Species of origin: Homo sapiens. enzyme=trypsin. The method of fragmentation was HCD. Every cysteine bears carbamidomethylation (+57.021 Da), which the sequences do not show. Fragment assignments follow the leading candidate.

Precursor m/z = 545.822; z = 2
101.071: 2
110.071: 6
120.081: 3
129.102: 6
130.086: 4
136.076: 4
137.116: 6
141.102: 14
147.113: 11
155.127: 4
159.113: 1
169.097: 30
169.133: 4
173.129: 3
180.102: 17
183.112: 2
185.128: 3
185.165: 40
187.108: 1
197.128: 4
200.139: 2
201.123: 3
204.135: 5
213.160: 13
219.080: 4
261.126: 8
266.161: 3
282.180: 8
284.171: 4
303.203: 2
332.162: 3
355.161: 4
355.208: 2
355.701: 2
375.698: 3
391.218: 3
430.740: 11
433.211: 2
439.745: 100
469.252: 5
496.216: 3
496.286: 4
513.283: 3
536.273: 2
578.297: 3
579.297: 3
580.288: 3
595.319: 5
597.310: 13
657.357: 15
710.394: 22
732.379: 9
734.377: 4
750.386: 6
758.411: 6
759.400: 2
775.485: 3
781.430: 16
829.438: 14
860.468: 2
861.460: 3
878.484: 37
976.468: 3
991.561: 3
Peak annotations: [(147.113, "y1 +K"), (284.171, "y2 +H"), (355.208, "y3 +A"), (469.252, "y4 +N"), (597.310, "y5 +Q"), (710.394, "y6 +I"), (355.701, "y6++"), (781.430, "y7 +A"), (391.218, "y7++"), (878.484, "y8 +P"), (439.745, "y8++"), (213.160, "b2 +LV"), (129.102, "y1-H2O"), (130.086, "y1-NH3"), (266.161, "y2-H2O"), (580.288, "y5-NH3"), (861.460, "y8-NH3"), (185.165, "a2"), (141.102, "internal PA-CO"), (169.097, "internal PA"), (169.133, "internal VP-CO"), (185.128, "internal AI"), (197.128, "internal VP"), (282.180, "internal PAI"), (595.319, "internal PAIQNA"), (101.071, "immonium Q"), (110.071, "immonium H")]
Proposed peptides:
- LVPAIQNAHK (confident, 98%)
Modifications: none | Molecular formula: C49H83N15O13 | Theoretical neutral mass: 1089.6295 Da | Share of listed intensity explained: 68% | Source protein: Tumor protein p63-regulated gene 1 protein (TPRG1, Q6ZUI0) | Location: 219-228 | Neutral mass: 1089.629 Da | Residues whose order the peaks leave open: L1-V2